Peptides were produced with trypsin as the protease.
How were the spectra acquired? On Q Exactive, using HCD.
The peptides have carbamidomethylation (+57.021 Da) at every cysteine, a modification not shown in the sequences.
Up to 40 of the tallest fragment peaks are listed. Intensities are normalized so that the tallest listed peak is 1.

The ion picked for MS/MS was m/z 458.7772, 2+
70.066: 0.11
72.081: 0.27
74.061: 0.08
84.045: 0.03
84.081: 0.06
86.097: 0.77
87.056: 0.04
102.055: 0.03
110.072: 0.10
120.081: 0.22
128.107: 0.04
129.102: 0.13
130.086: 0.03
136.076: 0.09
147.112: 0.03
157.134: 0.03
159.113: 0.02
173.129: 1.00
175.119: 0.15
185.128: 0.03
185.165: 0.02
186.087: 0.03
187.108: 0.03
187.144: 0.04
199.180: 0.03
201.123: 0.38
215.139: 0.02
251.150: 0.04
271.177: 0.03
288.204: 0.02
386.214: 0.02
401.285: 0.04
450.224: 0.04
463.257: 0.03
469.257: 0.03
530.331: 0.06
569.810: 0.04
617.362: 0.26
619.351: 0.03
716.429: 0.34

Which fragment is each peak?
175.12 y1 +R; 288.20 y2 +I; 401.29 y3 +I; 530.33 y4 +E; 617.36 y5 +S; 716.43 y6 +V; 201.12 b2 +SI; 271.18 y2-NH3; 173.13 a2; 159.11 internal VS-CO; 187.11 internal VS; 72.08 V immonium; 84.05 E-H2O immonium; 86.10 L/I immonium; 102.06 E immonium

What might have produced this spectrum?
1) SIVSEIIR | 99%

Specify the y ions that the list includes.
y1, y2, y3, y4, y5 and y6.

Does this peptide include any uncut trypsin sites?
No missed cleavages.

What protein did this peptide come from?
Condensin complex subunit 1 (NEMVEDRAFT_v1g10271, A7SNA1), residues 268 to 275.